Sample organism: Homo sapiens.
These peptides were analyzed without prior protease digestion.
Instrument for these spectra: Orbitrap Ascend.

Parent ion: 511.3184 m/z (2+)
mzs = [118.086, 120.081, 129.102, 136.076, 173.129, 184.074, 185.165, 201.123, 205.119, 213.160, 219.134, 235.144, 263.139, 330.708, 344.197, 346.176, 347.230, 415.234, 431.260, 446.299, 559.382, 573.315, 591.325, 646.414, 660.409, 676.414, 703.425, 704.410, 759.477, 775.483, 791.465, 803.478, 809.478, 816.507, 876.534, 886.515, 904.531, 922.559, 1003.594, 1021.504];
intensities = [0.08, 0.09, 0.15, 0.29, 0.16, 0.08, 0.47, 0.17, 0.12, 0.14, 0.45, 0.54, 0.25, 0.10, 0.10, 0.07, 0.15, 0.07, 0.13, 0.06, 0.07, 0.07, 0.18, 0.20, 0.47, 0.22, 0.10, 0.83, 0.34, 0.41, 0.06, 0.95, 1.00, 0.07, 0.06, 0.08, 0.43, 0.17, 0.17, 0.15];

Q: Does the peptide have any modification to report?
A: None.

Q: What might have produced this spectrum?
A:
1. VLYSLVSKI (strong)
2. VLYSLVKSI (very weak)
Two adjacent residues could be the other way round.

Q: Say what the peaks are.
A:
- y3+, 347.230
- y4+, 446.299
- y5+, 559.382
- y6+, 646.414
- y7+, 809.478
- y8+, 922.559
- b2+, 213.160
- y7-H2O+, 791.465
- a2+, 185.165
- immonium Y, 136.076

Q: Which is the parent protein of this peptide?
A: WD repeat-containing protein 7 (WDR7, Q9Y4E6), residues 148 to 156.

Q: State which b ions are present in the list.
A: b2.

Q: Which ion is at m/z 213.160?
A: You are looking at b2+ at m/z 213.160, which corresponds to the first 2 residues (VL), charge 1+.